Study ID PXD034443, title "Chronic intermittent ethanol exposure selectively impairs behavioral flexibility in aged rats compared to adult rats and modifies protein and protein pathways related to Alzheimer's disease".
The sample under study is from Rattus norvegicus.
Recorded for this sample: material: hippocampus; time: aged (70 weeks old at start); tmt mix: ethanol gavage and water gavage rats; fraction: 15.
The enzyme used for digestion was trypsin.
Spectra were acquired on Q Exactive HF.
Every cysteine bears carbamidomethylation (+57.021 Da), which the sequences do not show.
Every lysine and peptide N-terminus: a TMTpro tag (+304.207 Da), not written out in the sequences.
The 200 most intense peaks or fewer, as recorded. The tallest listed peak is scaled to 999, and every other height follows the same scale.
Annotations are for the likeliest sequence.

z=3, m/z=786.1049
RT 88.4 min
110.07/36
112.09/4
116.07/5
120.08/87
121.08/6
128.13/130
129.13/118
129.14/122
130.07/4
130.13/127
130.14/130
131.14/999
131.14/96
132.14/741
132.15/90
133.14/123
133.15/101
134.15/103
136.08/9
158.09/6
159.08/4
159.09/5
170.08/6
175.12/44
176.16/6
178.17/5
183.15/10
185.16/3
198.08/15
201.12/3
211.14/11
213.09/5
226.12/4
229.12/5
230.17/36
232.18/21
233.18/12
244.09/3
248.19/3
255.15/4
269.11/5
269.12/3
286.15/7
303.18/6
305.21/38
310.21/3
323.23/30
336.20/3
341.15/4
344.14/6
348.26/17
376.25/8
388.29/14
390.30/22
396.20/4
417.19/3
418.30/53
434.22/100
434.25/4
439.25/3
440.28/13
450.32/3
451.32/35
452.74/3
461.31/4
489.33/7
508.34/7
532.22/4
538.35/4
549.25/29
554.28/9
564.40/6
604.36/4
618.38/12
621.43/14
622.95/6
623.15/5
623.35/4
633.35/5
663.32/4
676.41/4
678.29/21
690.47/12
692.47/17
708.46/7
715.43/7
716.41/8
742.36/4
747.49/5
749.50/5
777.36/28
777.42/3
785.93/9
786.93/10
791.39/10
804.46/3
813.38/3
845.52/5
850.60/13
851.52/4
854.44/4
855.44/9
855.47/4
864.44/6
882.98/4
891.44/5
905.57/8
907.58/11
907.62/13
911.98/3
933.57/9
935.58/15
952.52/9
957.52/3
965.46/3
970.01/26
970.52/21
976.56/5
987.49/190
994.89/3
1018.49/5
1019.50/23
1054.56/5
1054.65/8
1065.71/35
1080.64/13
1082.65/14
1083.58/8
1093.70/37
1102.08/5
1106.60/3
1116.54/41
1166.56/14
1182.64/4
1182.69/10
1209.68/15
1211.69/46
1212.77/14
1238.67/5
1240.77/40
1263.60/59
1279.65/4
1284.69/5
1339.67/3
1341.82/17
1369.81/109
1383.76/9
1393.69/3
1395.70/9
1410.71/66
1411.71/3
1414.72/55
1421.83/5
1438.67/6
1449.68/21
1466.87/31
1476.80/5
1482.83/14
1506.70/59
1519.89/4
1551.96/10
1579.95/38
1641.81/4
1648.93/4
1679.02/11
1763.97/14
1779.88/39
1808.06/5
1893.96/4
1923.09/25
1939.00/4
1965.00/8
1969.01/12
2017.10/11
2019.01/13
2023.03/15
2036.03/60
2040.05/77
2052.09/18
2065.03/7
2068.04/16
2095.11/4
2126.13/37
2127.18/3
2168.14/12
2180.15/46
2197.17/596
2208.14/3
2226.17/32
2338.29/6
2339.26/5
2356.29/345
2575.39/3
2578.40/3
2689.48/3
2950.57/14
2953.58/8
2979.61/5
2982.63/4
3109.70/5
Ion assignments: [(175.12, "y1 +R"), (303.18, "y2 +Q"), (434.22, "y3 +M"), (549.25, "y4 +D"), (678.29, "y5 +E"), (777.36, "y6 +V"), (987.49, "y8 +PL"), (1116.54, "y9 +E"), (1263.60, "y10 +F"), (1449.68, "y11 +W"), (1506.70, "y12 +G"), (1939.00, "y13 +K"), (970.01, "y13²⁺"), (418.30, "b1 +I"), (850.60, "b2 +K"), (907.62, "b3 +G"), (1093.70, "b4 +W"), (1240.77, "b5 +F"), (1369.81, "b6 +E"), (1466.87, "b7 +P"), (1579.95, "b8 +L"), (1679.02, "b9 +V"), (1808.06, "b10 +E"), (1923.09, "b11 +D"), (158.09, "y1-NH3"), (286.15, "y2-NH3"), (417.19, "y3-NH3"), (532.22, "y4-NH3"), (538.35, "b4-H2O²⁺"), (676.41, "b6-H2O²⁺"), (390.30, "a1"), (1065.71, "a4"), (1212.77, "a5"), (1341.82, "a6"), (1551.96, "a8"), (2356.29, "p"), (310.21, "int PLV"), (344.14, "int VED"), (439.25, "int EPLV"), (554.28, "int PLVED"), (112.09, "imm. R-NH3"), (120.08, "imm. F"), (159.09, "imm. W"), (305.21, "whole tag"), (128.13, "tag reporter"), (129.13, "tag reporter"), (129.14, "tag reporter"), (130.13, "tag reporter"), (130.14, "tag reporter"), (131.14, "tag reporter"), (131.14, "tag reporter"), (132.14, "tag reporter"), (132.15, "tag reporter"), (133.14, "tag reporter"), (133.15, "tag reporter"), (134.15, "tag reporter"), (121.08, "imm. F iso1"), (970.52, "y13²⁺ iso1")]
Proposed sequence: IKGWFEPLVEDMQR
Certainty: almost certain, 99%
Calculated monoisotopic mass: 2355.2906 Da; Explained intensity: 68%; Observed mass: 2355.293 Da; Residues the ladder does not order: none